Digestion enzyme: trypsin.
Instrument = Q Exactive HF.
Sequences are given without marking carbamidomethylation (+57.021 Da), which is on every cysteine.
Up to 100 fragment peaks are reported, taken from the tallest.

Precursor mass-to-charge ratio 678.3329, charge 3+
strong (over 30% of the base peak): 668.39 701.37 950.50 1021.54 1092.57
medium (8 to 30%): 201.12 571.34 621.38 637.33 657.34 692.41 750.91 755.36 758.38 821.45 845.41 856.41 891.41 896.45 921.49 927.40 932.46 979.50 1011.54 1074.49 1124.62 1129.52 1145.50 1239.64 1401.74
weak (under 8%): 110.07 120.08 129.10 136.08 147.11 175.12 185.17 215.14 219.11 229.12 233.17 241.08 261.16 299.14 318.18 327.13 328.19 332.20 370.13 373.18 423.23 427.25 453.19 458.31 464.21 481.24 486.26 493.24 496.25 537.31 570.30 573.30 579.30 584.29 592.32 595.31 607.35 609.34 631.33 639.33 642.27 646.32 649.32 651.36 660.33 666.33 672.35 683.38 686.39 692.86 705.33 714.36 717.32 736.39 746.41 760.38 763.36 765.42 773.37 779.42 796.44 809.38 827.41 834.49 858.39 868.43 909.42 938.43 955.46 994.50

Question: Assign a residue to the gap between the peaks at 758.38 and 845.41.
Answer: They sit 87.03 apart, and that matches serine (S) (residue mass 87.03).

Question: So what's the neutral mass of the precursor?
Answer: It comes to 2031.977 Da, via (m/z − 1.00728) × 3.

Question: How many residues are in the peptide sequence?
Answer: 19 residues in total.

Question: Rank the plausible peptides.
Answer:
1) LN[+0.9840]DGLSATLNTSSTSFTFR, 98%

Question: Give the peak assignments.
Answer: {"y7": 845.41, "y8": 932.46, "y6": 758.38, "a2": 201.12, "y10-H2O": 1129.52, "y5": 657.34, "b8-H2O": 755.36, "y7-H2O": 827.41, "b2": 229.12, "imm(F)": 120.08, "y4": 570.30, "y1": 175.12, "b9-H2O": 868.43, "y14^2+": 760.38, "y5-H2O": 639.33, "b8": 773.37, "y3": 423.23}

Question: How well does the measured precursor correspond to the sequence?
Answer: Calculated m/z 678.3322 implies an error of +1.0 ppm.

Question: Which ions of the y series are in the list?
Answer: y1, y3, y4, y5, y6, y7, y8 and y14.

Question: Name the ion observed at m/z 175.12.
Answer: The ion observed at m/z 175.12 is y1. It represents the last residue (R), charge 1+.

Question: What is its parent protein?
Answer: SAG-related sequence protein SRS48K (TGVEG_442360, V4Z6S0, Toxoplasma gondii), residues 196 to 214; it is shared, with other genes numbering 1.